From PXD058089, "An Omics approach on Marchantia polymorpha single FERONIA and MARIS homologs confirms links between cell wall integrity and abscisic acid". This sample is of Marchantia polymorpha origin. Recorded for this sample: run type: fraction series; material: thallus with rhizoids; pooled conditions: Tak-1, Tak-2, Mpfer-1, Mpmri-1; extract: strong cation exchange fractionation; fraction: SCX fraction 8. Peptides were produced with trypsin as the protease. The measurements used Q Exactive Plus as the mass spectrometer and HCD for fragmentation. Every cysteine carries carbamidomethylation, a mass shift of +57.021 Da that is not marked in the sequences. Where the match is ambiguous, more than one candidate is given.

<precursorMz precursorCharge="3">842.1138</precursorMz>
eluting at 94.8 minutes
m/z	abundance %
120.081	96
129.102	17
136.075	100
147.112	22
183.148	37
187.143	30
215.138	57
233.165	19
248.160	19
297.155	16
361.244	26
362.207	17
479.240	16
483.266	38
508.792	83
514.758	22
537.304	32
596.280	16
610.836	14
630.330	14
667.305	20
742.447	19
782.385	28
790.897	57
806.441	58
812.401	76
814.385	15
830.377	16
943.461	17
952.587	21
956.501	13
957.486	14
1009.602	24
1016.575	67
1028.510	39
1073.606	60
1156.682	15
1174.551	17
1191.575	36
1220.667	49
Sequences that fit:
1. TLFPAQANNAYIFGPIGM[Oxidation]AAVLTK (confident, 99%)
Monoisotopic mass: 2523.3196 Da | Error: +0.0 ppm | Observed mass: 2523.320 Da
Fragment matches:
120.081 imm. F
129.102 y(1)-H2O
136.075 imm. Y
147.112 y(1)
187.143 a(2)
215.138 b(2)
248.160 y(2)
297.155 internal PAQ
361.244 y(3)
362.207 b(3)
508.792 y(10)++
537.304 y(11)++
596.280 internal PAQANN
610.836 y(12)++
742.447 y(8)-CH4SO
806.441 y(8)
1009.602 y(11)-CH4SO
1016.575 y(10)
1028.510 b(10)
1073.606 y(11)
1174.551 b(11)-NH3
1191.575 b(11)
1220.667 y(12)